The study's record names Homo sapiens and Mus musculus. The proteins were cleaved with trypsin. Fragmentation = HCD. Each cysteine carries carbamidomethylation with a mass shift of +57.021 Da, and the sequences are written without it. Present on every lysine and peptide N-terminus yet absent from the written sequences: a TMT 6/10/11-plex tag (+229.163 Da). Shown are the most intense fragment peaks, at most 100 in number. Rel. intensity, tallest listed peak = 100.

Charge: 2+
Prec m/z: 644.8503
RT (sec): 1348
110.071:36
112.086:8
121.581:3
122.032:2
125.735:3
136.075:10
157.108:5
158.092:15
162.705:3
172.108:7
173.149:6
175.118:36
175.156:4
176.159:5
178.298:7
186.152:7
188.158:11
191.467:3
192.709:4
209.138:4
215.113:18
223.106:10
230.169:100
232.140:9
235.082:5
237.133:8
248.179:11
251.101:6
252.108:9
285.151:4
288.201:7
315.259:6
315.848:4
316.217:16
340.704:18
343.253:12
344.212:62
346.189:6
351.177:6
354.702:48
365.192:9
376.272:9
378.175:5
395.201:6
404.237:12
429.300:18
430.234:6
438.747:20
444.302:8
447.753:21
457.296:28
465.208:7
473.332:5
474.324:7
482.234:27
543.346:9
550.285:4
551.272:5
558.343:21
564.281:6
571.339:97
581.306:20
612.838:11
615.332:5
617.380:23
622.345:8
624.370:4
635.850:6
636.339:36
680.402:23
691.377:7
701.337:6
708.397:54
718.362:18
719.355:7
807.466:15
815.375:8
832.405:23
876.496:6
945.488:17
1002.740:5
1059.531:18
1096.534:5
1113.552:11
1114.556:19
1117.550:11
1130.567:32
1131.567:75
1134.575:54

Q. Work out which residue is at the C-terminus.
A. Arginine, R.

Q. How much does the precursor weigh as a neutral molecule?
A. 1287.686 Da, where the mass equals 2 times (m/z − 1.00728).

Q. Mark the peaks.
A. 175.118 y1; 232.140 y2; 395.201 y3; 482.234 y4; 581.306 y5; 718.362 y6; 832.405 y7; 945.488 y8; 344.212 b1; 457.296 b2; 571.339 b3; 708.397 b4; 354.702 b4²⁺; 807.466 b5; 404.237 b5²⁺; 447.753 b6²⁺; 157.108 y1-H2O; 158.092 y1-NH3; 215.113 y2-NH3; 378.175 y3-NH3; 465.208 y4-NH3; 564.281 y5-NH3; 701.337 y6-NH3; 815.375 y7-NH3; 691.377 b4-NH3; 346.189 b4-NH3²⁺; 876.496 b6-H2O; 438.747 b6-H2O²⁺; 316.217 a1; 429.300 a2; 543.346 a3; 680.402 a4; 635.850 precursor-H2O²⁺; 636.339 precursor-NH3²⁺; 209.138 internal-HV-CO; 223.106 internal-SY-CO; 237.133 internal-HV; 251.101 internal-SY; 252.108 internal-NH; 351.177 internal-NHV; 365.192 internal-LNH; 110.071 imm(H); 112.086 imm(R-NH3); 136.075 imm(Y); 230.169 whole tag

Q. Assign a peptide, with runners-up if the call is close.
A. NLNHVSYGR
ID confidence: confident
Alternative assignments: none close

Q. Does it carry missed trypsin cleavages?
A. Missed cleavages: none.

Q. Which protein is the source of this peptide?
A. Glutamate dehydrogenase 2, mitochondrial (GLUD2, P49448, Homo sapiens), residues 445 to 453 (other genes whose proteins hold it: 2).

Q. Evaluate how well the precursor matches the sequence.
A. Using the theoretical m/z of 644.8516, one obtains an error of -2.0 ppm.